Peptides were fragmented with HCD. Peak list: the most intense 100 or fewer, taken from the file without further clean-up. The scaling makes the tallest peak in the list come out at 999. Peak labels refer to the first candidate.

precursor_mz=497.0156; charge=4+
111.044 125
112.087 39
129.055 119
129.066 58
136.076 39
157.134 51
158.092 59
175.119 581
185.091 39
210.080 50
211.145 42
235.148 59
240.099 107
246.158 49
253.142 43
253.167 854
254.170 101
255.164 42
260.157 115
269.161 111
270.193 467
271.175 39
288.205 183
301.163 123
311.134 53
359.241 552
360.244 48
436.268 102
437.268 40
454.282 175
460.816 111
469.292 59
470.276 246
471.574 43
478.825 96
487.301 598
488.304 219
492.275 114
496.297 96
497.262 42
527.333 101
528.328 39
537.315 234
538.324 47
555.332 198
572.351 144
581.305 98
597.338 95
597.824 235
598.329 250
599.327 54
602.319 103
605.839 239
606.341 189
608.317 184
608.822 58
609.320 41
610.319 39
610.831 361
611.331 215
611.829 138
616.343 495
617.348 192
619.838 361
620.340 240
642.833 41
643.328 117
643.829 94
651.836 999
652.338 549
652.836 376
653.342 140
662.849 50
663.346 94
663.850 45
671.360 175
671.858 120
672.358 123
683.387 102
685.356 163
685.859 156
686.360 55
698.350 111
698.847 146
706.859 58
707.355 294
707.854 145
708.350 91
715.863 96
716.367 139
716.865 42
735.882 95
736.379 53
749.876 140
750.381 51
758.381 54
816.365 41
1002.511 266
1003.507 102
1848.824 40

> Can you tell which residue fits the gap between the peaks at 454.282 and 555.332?
Observed 101.050, residue mass 101.048, matched to threonine (T).

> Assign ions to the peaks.
651.836: y_12²⁺, 253.167: b_2-NH3, 487.301: y_4, 175.119: y_1, 359.241: y_3, 652.338: y_12²⁺ iso1, 616.343: y_5, 270.193: b_2, 652.836: y_12²⁺ iso2, 610.831: b_12-H2O²⁺, 619.838: b_12²⁺, 707.355: y_13-NH3²⁺, 1002.511: y_9, 598.329: y_5-H2O, 470.276: y_4-NH3, 620.340: b_12²⁺ iso1, 537.315: b_5-H2O, 488.304: y_4 iso1, 611.331: b_12-H2O²⁺ iso1, 555.332: b_5, 617.348: y_5 iso1, 608.317: y_11²⁺, 288.205: y_2, 454.282: b_4, 685.356: b_13²⁺, 685.859: b_13²⁺ iso1, 707.854: y_13-NH3²⁺ iso1, 749.876: b_14²⁺, 653.342: y_12²⁺ iso3, 716.367: y_13²⁺ iso1, 611.829: b_12-H2O²⁺ iso2, 301.163: int SGR, 643.328: y_12-NH3²⁺, 492.275: b_9²⁺, 269.161: b_5-H2O²⁺, 683.387: b_6, 1003.507: y_9 iso1, 436.268: b_4-H2O, 254.170: b_2-NH3 iso1, 527.333: a_5, 715.863: y_13²⁺, 643.829: y_12-NH3²⁺ iso1, 708.350: y_13-NH3²⁺ iso2, 158.092: y_1-NH3, 469.292: y_4-H2O, 608.822: y_11²⁺ iso1, 706.859: y_13-H2O²⁺, 686.360: b_13²⁺ iso2, 599.327: y_5-H2O iso1, 750.381: b_14²⁺ iso1, 360.244: y_3 iso1, 716.865: y_13²⁺ iso2, 642.833: y_12-H2O²⁺, 609.320: y_11²⁺ iso2, 437.268: b_4-H2O iso1, 112.087: immonium R-NH3, 185.091: int PS, 271.175: y_2-NH3

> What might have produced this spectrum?
- LRPSTQSGRPGTMEQAIR (prob. 99%)